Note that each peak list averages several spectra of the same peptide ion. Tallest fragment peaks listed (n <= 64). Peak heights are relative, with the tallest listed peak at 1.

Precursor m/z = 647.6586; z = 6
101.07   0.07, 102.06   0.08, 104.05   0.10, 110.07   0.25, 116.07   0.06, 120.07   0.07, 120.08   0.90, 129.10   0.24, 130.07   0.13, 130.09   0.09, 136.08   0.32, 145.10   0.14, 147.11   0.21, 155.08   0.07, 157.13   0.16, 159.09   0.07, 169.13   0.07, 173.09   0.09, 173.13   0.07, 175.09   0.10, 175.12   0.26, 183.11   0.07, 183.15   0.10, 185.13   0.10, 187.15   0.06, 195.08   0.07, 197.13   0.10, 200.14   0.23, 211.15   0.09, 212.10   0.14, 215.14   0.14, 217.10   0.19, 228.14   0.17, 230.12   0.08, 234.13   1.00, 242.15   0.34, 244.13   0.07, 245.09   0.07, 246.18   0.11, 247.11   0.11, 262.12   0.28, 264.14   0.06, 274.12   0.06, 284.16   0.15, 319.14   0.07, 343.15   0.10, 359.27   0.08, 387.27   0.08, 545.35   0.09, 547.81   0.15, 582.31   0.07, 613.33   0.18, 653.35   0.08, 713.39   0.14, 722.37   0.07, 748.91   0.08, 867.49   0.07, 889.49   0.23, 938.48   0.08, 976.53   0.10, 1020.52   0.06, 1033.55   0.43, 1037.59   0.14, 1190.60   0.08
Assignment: QYITALN(deam)IIHYMHDKYSYEASLMALHDRDVIR - 60%; else anything else - 40%
Fragment ions: 101.07 a1 | 102.06 Imm-E | 104.05 Imm-M | 110.07 Imm-H | 136.08 Imm-Y | 175.12 y1 | 264.14 a2 | 274.12 b2-H2O | 387.27 y3 | 547.81 y9^2 | 613.33 y10^2 | 713.39 y12^2 | 748.91 y13^2 | 938.48 y16^2

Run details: Species of origin: Escherichia coli. Method used for fragmentation: HCD.